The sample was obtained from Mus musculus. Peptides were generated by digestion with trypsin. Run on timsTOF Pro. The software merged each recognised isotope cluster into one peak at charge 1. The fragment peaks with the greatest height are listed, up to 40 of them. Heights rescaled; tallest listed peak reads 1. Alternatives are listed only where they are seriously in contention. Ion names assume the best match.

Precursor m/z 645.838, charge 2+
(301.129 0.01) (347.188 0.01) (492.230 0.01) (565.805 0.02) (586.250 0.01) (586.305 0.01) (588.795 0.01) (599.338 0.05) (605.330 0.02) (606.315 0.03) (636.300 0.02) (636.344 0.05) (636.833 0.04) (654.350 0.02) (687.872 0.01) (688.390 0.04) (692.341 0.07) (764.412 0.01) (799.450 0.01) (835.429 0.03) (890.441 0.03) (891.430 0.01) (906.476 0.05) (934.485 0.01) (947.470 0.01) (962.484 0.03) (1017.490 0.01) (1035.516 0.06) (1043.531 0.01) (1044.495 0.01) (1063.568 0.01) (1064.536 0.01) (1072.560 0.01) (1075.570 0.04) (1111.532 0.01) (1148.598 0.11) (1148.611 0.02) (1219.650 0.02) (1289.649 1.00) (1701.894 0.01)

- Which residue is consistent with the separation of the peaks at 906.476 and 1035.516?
  A difference of 129.040 is observed; it matches glutamate (E), residue mass 129.043.

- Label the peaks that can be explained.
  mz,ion
492.230,y_4
692.341,y_6
906.476,y_7
1035.516,y_8
1148.598,y_9
1219.650,y_10
599.338,b_5
799.450,b_7
1043.531,b_9
1017.490,y_8-18
565.805,y_9-18^2+
636.833,precursor-18^2+

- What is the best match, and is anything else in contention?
  AALEK[hydroxyisobutyryl]SLEDTK - strong

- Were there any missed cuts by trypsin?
  None.